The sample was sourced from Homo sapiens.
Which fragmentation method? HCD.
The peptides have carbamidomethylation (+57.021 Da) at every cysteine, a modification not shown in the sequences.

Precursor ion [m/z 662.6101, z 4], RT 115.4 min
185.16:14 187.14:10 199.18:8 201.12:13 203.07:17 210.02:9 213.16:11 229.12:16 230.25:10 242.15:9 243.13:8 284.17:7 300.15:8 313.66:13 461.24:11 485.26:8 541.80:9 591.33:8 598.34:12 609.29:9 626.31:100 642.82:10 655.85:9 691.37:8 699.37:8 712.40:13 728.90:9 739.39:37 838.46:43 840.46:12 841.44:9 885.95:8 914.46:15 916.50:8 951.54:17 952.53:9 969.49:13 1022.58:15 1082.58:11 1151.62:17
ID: SDIGGLDKQIQELVEAIVLPMNHK
Probability: 0.90
Theoretical neutral mass: 2646.4051 Da
Intensity explained: 67%
Backbone bonds with an ion: 11 of 23
Source protein: 26S proteasome regulatory subunit 6A (PSMC3, P17980)
Position in protein: 186-209
Measured neutral mass: 2646.411 Da
Stretches of unproven order: S1-D2, I3-Q9, I10-E12, P20-N22, H23-K24
Annotation:
626.31: y5
838.46: y7
739.39: y6
1151.62: y10
203.07: b2
951.54: y8
229.12: int DI
1022.58: y9
914.46: b9
185.16: int LV-CO
201.12: int DI-CO
313.66: y5++
213.16: int LV
642.82: b12++
609.29: y5-NH3
242.15: int QI
699.37: b13++
300.15: int VEA
243.13: int EL
284.17: y2